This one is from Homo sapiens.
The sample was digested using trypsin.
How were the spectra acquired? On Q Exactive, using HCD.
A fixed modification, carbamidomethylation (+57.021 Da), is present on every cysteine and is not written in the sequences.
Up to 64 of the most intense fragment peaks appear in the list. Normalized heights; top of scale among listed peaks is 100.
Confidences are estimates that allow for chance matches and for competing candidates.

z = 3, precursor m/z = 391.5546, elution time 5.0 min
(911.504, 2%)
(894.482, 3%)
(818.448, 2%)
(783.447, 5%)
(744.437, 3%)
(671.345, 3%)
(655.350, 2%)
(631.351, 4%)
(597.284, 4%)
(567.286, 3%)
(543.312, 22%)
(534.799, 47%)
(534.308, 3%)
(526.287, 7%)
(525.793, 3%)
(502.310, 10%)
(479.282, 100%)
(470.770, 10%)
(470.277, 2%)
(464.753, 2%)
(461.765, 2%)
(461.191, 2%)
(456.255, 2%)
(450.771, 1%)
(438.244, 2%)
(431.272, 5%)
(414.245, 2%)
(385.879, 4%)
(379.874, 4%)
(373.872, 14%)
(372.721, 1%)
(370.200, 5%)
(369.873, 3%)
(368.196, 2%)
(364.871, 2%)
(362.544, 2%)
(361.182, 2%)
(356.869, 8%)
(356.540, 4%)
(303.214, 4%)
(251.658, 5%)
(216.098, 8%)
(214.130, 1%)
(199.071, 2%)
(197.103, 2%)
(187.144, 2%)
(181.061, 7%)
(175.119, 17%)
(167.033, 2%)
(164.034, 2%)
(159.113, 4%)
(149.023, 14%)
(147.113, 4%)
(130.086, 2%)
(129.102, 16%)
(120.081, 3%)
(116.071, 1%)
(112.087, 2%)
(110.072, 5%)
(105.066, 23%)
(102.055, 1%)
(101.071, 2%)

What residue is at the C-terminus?
Arginine, symbol R.

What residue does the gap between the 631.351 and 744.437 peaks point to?
The gap comes to 113.086. The residue that fits is leucine or isoleucine (L/I), residue mass 113.084.

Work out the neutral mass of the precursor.
The calculation (m/z − 1.00728) × 3 returns 1171.642 Da.

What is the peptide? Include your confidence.
1) SQGRLEAQKR, confident

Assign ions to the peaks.
| m/z | ion |
|---|---|
| 101.071 | Imm-Q |
| 102.055 | Imm-E |
| 112.087 | Imm-R-NH3 |
| 175.119 | y1 |
| 199.071 | b2-NH3 |
| 214.130 | GR internal |
| 216.098 | b2 |
| 251.658 | y4++ |
| 303.214 | y2 |
| 362.544 | y9+++ |
| 372.721 | y6++ |
| 385.879 | parent-NH3+++ |
| 414.245 | y3-NH3 |
| 431.272 | y3 |
| 450.771 | y7++ |
| 456.255 | GRLE internal |
| 470.277 | y8-H2O++ |
| 470.770 | y8-NH3++ |
| 479.282 | y8++ |
| 502.310 | y4 |
| 534.308 | y9-H2O++ |
| 534.799 | y9-NH3++ |
| 543.312 | y9++ |
| 631.351 | y5 |
| 671.345 | b6 |
| 744.437 | y6 |